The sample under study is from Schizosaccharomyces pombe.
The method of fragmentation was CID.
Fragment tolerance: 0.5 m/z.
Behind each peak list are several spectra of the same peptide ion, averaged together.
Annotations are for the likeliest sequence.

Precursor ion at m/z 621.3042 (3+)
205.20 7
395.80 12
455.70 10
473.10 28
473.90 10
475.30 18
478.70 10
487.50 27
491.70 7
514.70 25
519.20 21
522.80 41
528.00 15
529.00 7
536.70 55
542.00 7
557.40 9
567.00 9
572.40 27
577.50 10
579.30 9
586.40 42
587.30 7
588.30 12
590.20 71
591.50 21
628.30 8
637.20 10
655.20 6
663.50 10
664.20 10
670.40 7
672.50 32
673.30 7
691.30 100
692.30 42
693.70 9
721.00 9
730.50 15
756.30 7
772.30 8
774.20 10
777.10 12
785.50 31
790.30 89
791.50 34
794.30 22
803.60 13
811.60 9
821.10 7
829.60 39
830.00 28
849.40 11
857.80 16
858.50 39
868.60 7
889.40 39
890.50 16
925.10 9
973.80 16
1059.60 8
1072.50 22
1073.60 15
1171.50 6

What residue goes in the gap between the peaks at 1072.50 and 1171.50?
The step is 99.00; valine (V) has residue mass 99.07 and matches it.

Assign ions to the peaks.
205.20 (b2) | 395.80 (y6^2) | 475.30 (y3) | 478.70 (b9-NH3^2 or b9-H2O^2) | 487.50 (b9^2) | 519.20 (b5) | 536.70 (b10^2) | 577.50 (b11-H2O^2) | 586.40 (b11^2) | 590.20 (y4) | 637.20 (b12^2) | 663.50 (y11-H2O^2) | 672.50 (y11^2) | 691.30 (y5) | 692.30 (y5 iso1) | 721.00 (y12-H2O^2) | 772.30 (y6-H2O) | 790.30 (y6) | 794.30 (y13^2) | 829.60 (y14^2) | 857.80 (y15^2) | 889.40 (y7) | 890.50 (y7 iso1) | 1059.60 (y9) | 1072.50 (b10) | 1073.60 (b10 iso1) | 1171.50 (b11)

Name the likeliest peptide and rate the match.
FGAQDFHGLVVTDNWR, probability 0.99